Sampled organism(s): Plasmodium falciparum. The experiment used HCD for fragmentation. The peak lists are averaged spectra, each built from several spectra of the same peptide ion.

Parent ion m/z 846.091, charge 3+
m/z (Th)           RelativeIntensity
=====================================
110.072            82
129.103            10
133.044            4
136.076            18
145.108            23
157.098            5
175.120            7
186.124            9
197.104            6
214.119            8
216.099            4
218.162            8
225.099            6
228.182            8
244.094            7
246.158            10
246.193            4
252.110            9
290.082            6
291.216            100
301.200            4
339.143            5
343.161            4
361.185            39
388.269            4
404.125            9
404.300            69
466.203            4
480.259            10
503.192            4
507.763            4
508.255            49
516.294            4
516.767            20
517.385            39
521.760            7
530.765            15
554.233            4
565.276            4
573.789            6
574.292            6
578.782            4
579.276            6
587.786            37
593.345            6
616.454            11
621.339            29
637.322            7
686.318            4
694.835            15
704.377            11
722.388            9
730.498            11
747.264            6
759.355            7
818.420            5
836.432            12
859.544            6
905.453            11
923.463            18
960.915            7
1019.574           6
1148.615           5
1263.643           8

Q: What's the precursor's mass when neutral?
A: By the relation M = (m/z − 1.00728) × 3, M is 2535.251 Da.

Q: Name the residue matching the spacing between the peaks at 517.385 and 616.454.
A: The residue mass of valine (V) is 99.068, which matches the gap of 99.069.

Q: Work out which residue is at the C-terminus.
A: Lysine, written K.

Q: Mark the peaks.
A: {"291.216": "y_1 +K(itraq4)", "404.300": "y_2 +L", "517.385": "y_3 +I", "616.454": "y_4 +V", "730.498": "y_5 +N", "859.544": "y_6 +E", "1019.574": "y_7 +C(cam)", "1148.615": "y_8 +E", "1263.643": "y_9 +D", "246.158": "b_1 +(itraq4)-T", "361.185": "b_2 +D", "508.255": "b_3 +F", "621.339": "b_4 +I", "722.388": "b_5 +T", "836.432": "b_6 +N", "923.463": "b_7 +S", "530.765": "b_8²⁺ +H", "587.786": "b_9²⁺ +N", "637.322": "b_10²⁺ +V", "694.835": "b_11²⁺ +D", "759.355": "b_12²⁺ +E", "960.915": "b_15²⁺ +C(cam)EN", "704.377": "b_5-H2O", "818.420": "b_6-H2O", "905.453": "b_7-H2O", "521.760": "b_8-H2O²⁺", "578.782": "b_9-H2O²⁺", "579.276": "b_9-NH3²⁺", "686.318": "b_11-NH3²⁺", "218.162": "a_1", "480.259": "a_3", "593.345": "a_4", "186.124": "NV-CO internal", "197.104": "SH-CO internal", "214.119": "NV internal", "216.099": "TN internal", "225.099": "SH internal", "244.094": "EN internal", "252.110": "HN internal", "290.082": "EC(cam) internal", "339.143": "NSH internal", "343.161": "ENV internal", "404.125": "C(cam)EN internal", "466.203": "HNVD internal", "503.192": "C(cam)ENV internal", "110.072": "immonium H", "133.044": "immonium C(cam)", "145.108": "tag ion"}

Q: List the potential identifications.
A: (itraq4)-TDFITNSHNVDEC(cam)ENVILK(itraq4) (99%)

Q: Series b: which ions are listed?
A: b1, b2, b3, b4, b5, b6, b7, b8, b9, b10, b11, b12 and b15.

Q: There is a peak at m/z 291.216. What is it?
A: m/z 291.216 is assigned as y_1, that is, the last residue (K), charge 1+.

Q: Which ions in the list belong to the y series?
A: y1, y2, y3, y4, y5, y6, y7, y8 and y9.